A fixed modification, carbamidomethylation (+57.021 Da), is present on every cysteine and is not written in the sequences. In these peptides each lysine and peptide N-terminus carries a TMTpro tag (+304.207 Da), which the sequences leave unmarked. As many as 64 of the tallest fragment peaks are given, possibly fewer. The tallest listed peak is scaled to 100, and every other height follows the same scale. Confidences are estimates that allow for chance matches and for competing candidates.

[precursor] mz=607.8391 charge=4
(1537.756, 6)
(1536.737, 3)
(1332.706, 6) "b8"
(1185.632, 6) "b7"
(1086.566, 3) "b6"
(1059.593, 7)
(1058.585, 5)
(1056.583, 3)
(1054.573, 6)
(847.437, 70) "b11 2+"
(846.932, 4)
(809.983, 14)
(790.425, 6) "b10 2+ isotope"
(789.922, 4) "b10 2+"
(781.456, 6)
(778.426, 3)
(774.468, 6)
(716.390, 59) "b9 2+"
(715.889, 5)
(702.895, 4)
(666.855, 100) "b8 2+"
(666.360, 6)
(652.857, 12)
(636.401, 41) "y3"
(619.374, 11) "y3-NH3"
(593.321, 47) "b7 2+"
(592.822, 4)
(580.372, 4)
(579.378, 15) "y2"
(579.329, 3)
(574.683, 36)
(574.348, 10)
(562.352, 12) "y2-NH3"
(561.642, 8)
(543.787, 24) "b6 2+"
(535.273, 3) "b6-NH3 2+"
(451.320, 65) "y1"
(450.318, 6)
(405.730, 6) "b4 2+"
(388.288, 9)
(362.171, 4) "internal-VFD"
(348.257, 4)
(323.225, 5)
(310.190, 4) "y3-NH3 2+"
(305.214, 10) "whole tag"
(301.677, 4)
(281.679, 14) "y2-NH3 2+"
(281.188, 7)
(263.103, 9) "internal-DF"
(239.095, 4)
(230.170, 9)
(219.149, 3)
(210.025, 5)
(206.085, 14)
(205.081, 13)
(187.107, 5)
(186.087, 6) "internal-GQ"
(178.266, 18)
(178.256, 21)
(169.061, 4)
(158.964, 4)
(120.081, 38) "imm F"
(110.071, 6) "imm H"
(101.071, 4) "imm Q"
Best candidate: HRPDFEVFVFDVGQK, high
Modified residues: only the fixed ones | Formula: C101[13C]14H172N24[15N]4O29 | Monoisotopic mass: 2427.3196 Da | Error: +3.2 ppm | Share of listed intensity explained: 66% | Cleavages seen: 10 of 14 | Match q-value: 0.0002

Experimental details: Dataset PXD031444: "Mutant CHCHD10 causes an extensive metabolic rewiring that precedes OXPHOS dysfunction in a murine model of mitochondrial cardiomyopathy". Sample species: Mus musculus. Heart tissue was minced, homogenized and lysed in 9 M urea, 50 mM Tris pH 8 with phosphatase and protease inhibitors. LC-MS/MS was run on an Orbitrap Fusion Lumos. Recorded for this sample: material: heart. Proteolytic enzyme: trypsin. Data were collected with HCD fragmentation on Orbitrap Fusion Lumos.